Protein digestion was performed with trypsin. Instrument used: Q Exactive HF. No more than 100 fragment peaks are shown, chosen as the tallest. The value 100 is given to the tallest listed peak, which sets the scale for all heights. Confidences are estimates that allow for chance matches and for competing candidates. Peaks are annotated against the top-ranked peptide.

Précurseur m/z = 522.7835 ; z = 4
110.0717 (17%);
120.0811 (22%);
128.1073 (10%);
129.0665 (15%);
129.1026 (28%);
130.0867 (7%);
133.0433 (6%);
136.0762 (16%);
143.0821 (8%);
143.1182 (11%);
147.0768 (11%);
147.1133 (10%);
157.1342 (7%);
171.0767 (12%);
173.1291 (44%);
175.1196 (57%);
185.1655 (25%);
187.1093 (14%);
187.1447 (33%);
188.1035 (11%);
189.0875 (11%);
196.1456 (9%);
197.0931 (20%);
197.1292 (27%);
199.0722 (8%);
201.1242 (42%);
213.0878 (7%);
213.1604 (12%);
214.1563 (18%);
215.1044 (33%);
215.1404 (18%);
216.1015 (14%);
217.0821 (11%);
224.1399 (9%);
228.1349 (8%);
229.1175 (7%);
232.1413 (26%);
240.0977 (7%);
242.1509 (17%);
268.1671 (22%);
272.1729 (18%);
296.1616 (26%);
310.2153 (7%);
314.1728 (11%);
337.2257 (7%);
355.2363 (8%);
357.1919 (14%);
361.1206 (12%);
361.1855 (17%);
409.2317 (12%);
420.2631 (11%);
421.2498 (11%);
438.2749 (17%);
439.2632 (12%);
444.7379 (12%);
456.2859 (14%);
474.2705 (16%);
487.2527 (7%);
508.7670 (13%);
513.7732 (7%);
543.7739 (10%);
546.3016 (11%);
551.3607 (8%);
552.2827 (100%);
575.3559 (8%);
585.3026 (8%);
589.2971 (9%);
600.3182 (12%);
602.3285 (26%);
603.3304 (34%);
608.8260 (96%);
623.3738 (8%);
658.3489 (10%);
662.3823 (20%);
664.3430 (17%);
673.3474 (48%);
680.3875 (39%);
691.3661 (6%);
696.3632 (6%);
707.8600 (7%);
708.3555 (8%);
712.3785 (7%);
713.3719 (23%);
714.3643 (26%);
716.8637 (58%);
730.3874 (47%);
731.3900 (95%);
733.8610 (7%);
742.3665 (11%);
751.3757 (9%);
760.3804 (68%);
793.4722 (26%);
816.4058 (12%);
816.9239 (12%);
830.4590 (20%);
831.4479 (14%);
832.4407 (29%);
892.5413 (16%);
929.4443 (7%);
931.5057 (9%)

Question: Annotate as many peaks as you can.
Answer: 175.1196 (y1 +R), 546.3016 (y4 +ENK), 444.7379 (y7++ +ARD), 508.7670 (y8++ +Q), 552.2827 (y9++ +S), 608.8260 (y10++ +L), 673.3474 (y11++ +E), 716.8637 (y12++ +S), 760.3804 (y13++ +S), 816.9239 (y14++ +L), 242.1509 (b2 +QL), 355.2363 (b3 +L), 456.2859 (b4 +T), 543.7739 (y9-NH3++), 600.3182 (y10-NH3++), 664.3430 (y11-H2O++), 707.8600 (y12-H2O++), 708.3555 (y12-NH3++), 751.3757 (y13-H2O++), 224.1399 (b2-H2O), 337.2257 (b3-H2O), 438.2749 (b4-H2O), 551.3607 (b5-H2O), 214.1563 (a2)

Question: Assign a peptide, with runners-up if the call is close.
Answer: QLLTLSSELSQARDENKR
Estimated confidence: 0.99
Could also be: nothing close

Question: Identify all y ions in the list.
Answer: y1, y4, y7, y8, y9, y10, y11, y12, y13 and y14.

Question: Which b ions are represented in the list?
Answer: b2, b3 and b4.

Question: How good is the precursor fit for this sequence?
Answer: Error in ppm: +3.7 (calculated m/z 522.7816).

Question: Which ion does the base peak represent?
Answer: It is y9++ at m/z 552.2827: the last 9 residues (SQARDENKR), charge 2+.